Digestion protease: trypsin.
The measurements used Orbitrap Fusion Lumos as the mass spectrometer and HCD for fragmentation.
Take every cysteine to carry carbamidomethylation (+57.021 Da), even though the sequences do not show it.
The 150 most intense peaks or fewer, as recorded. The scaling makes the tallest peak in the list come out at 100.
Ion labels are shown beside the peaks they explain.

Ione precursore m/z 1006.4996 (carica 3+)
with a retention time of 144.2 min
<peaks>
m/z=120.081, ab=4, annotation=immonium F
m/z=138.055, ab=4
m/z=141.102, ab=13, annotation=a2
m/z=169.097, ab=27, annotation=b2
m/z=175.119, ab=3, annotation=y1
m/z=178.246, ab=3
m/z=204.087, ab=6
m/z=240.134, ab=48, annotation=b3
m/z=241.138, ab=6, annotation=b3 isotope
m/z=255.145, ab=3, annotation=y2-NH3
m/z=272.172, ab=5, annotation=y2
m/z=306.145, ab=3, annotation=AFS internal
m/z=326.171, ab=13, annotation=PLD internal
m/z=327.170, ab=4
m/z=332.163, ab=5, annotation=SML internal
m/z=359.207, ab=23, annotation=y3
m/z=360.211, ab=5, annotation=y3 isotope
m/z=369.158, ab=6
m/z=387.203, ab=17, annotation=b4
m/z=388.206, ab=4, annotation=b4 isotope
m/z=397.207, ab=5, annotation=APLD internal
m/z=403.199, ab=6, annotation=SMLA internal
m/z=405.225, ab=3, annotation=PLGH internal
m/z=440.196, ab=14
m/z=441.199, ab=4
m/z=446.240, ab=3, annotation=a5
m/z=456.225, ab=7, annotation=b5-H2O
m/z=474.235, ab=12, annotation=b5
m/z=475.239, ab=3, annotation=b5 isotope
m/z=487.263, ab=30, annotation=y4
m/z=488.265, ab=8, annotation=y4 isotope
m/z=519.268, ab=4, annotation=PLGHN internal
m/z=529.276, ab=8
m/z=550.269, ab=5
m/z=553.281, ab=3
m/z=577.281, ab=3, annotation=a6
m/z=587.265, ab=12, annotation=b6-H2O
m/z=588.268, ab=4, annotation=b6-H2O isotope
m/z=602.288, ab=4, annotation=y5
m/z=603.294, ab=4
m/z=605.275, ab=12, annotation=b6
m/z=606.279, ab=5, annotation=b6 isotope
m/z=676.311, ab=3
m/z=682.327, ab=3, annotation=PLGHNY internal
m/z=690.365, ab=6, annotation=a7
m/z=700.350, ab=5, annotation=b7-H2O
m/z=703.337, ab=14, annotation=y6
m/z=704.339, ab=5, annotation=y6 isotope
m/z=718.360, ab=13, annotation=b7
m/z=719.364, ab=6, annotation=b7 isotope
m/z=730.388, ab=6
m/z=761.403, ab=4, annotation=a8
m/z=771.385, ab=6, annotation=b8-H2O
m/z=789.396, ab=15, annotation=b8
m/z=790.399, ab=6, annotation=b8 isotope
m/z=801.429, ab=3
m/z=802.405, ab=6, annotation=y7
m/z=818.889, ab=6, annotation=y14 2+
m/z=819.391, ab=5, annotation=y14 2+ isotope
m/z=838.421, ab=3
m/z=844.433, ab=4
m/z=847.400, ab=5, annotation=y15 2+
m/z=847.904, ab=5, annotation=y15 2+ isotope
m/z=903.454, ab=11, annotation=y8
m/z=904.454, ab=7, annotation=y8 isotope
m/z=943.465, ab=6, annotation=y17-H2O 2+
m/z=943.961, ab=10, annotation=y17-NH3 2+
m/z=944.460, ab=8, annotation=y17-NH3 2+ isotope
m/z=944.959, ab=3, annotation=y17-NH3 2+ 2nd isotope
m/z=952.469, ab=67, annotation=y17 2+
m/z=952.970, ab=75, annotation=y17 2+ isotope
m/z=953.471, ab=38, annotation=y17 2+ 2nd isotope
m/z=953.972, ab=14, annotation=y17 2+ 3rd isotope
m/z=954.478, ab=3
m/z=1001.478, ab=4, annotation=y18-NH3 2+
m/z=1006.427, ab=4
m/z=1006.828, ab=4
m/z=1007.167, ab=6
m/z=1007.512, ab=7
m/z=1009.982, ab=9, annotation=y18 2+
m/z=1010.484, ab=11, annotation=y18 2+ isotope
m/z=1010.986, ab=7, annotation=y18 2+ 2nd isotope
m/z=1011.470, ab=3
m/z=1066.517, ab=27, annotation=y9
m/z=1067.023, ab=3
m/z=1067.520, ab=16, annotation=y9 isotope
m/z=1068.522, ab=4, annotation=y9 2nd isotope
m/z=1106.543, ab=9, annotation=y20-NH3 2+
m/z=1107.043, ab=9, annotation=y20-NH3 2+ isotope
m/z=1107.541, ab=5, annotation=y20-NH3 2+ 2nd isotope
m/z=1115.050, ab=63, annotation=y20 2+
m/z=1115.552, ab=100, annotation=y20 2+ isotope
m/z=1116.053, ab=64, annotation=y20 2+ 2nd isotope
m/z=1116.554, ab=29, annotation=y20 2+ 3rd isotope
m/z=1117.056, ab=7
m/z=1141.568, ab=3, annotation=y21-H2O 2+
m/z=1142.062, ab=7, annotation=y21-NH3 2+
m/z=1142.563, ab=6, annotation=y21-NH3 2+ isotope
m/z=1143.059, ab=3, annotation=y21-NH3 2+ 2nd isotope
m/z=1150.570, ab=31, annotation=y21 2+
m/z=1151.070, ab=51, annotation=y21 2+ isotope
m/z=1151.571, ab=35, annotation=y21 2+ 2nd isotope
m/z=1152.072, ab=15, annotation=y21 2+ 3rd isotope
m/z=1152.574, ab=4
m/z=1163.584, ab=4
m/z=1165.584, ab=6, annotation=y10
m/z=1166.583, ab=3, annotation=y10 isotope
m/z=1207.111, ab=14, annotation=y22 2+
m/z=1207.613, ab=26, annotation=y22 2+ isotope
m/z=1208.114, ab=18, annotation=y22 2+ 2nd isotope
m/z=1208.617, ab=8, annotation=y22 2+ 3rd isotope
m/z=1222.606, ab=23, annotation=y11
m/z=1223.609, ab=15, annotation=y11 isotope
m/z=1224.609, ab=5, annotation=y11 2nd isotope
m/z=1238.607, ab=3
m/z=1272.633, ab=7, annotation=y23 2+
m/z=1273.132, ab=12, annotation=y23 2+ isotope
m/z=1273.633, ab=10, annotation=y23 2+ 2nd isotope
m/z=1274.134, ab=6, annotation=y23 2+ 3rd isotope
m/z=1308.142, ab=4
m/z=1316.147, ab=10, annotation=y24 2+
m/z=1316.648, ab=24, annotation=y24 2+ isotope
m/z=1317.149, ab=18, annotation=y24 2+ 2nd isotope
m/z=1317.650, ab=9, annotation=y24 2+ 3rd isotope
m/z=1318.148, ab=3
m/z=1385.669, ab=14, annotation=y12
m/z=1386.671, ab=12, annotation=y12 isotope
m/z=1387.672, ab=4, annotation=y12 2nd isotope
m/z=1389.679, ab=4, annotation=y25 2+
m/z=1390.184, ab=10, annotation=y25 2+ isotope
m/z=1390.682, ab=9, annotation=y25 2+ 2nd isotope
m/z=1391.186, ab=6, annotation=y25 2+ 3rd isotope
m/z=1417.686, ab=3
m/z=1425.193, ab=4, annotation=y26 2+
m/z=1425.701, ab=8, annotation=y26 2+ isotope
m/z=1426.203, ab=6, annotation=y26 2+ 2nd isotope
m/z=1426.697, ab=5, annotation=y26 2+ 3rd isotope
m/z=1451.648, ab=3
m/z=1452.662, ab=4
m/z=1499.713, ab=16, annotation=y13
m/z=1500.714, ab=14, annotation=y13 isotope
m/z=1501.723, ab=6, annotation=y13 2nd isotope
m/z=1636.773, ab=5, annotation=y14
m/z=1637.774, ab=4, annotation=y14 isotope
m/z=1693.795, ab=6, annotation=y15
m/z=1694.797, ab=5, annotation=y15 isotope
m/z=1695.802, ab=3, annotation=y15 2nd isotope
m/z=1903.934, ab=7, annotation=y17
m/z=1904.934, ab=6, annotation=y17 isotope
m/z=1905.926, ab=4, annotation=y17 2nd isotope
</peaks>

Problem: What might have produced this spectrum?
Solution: PAAFSMLAPLDPLGHNYGVYTVTDQSPR 99%

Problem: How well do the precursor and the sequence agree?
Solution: The m/z should be 1006.4990 in theory, so the error is +0.6 ppm.

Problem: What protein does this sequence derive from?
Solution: Cartilage intermediate layer protein 2 (CILP2, Q8IUL8), residues 1043 to 1070.

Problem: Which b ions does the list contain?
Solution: b2, b3, b4, b5, b6, b7 and b8.

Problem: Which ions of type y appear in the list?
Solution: y1, y2, y3, y4, y5, y6, y7, y8, y9, y10, y11, y12, y13, y14, y15, y17, y18, y20, y21, y22, y23, y24, y25 and y26.